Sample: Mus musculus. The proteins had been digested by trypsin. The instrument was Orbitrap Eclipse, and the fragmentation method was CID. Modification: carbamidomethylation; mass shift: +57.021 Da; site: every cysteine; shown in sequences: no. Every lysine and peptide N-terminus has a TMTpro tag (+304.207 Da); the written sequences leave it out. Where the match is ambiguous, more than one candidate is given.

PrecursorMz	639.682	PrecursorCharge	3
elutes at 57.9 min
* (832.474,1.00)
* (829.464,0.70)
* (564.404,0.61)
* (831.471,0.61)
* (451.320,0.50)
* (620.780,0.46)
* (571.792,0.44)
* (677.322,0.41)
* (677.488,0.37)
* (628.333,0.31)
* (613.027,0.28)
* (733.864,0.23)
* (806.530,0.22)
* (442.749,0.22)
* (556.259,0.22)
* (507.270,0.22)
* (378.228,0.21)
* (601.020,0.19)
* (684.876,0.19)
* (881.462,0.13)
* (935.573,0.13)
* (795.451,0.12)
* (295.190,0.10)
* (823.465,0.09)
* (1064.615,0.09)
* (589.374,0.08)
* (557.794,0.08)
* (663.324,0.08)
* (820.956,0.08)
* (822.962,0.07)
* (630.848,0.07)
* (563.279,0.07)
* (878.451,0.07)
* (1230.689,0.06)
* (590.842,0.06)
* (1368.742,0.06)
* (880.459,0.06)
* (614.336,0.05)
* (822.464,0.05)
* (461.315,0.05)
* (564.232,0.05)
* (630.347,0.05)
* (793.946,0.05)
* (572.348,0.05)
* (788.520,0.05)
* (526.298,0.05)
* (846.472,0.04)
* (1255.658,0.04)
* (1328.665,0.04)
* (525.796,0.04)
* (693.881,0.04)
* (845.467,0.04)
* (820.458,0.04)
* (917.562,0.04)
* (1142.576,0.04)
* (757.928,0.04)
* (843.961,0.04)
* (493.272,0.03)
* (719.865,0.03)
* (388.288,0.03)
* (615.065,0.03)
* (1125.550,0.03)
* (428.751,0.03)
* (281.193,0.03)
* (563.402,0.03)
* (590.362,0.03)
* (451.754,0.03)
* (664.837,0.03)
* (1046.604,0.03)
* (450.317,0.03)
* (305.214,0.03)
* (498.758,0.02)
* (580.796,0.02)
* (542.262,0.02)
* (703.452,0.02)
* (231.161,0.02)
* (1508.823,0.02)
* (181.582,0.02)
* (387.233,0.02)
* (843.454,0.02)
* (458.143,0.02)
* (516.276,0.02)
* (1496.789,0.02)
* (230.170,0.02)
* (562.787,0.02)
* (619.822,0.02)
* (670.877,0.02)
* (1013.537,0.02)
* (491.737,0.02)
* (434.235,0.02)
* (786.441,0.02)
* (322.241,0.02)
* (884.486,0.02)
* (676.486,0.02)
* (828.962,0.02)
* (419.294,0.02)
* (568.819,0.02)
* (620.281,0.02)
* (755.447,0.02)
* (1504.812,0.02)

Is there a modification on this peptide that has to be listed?
The answer is yes: phosphorylation on S4.

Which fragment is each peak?
| m/z | ion |
|---|---|
| 564.404 | y2 |
| 451.320 | y1 |
| 620.780 | b7(2+) |
| 571.792 | b7-H3PO4(2+) |
| 677.322 | b8(2+) |
| 677.488 | y3 |
| 628.333 | b8-H3PO4(2+) |
| 733.864 | b9(2+) |
| 806.530 | y4 |
| 442.749 | b5-H3PO4(2+) |
| 556.259 | b6(2+) |
| 507.270 | b6-H3PO4(2+) |
| 378.228 | b4-H3PO4(2+) |
| 684.876 | b9-H3PO4(2+) |
| 935.573 | y5 |
| 295.190 | b2(2+) |
| 1064.615 | y6 |
| 589.374 | b2 |
| 1230.689 | y8-H3PO4 |
| 1368.742 | b9-H3PO4 |
| 461.315 | b1 |
| 572.348 | b2-NH3 |
| 788.520 | y4-H2O |
| 1255.658 | b8-H3PO4 |
| 1328.665 | y8 |
| 917.562 | y5-H2O |
| 1142.576 | b7-H3PO4 |
| 719.865 | y9-H2O(2+) |
| 664.837 | y8(2+) |
| 1046.604 | y6-H2O |
| 305.214 | cleaved tag |
| 231.161 | b1(2+) |
| 1013.537 | b6-H3PO4 |
| 491.737 | b5(2+) |
| 884.486 | b5-H3PO4 |
| 755.447 | b4-H3PO4 |

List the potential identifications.
1) RQPS[+79.9663]EEEIIK 0.99

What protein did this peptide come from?
Astrocytic phosphoprotein PEA-15 (Pea15, Q62048), residues 113 to 122.

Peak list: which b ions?
b1, b2, b5, b6, b7, b8 and b9.

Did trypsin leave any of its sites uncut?
After R1; 1 in total.

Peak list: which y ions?
y1, y2, y3, y4, y5, y6 and y8.